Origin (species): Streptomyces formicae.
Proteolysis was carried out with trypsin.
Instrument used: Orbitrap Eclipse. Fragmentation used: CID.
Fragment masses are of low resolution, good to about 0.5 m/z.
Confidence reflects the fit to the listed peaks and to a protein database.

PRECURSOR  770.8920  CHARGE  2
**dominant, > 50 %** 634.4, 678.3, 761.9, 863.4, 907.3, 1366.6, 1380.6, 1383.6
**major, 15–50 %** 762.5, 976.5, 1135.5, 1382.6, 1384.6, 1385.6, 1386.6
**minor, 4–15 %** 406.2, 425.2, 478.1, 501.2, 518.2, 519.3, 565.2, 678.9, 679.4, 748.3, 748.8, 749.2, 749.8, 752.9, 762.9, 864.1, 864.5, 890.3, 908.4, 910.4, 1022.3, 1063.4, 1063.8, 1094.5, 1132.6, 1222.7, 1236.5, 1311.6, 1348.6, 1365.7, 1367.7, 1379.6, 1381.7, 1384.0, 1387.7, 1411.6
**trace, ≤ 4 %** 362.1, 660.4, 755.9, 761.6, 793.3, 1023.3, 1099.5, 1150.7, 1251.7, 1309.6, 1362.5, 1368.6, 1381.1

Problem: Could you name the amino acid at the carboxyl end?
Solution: Arginine, R.

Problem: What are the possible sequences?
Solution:
- (+304.21)-TIDNDISSTDR [near certain, 99%]

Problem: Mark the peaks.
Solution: b1 (406.2), y4 (478.1), b2-18 (501.2), b2 (519.3), y5 (565.2), b3 (634.4), y6-18 (660.4), y6 (678.3), b4 (748.3), parent-18(2+) (761.9), y7 (793.3), b5 (863.4), y8-17 (890.3), y8 (907.3), y8 13C (908.4), b6 (976.5), y9 (1022.3), y9 13C (1023.3), b7 (1063.4), b8-18 (1132.6), y10 (1135.5), b8 (1150.7), b9 (1251.7), b10-18 (1348.6), b10 (1366.6), b10 13C (1367.7)

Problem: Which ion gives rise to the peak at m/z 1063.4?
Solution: That's b7 at m/z 1063.4, in other words the first 7 residues (TIDNDIS), charge 1+.

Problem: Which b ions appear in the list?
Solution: b1, b2, b3, b4, b5, b6, b7, b8, b9 and b10.

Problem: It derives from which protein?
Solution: ATP-dependent 6-phosphofructokinase (pfkA, A0A291QFJ3), residues 125 to 135.

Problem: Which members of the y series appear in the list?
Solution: y4, y5, y6, y7, y8, y9 and y10.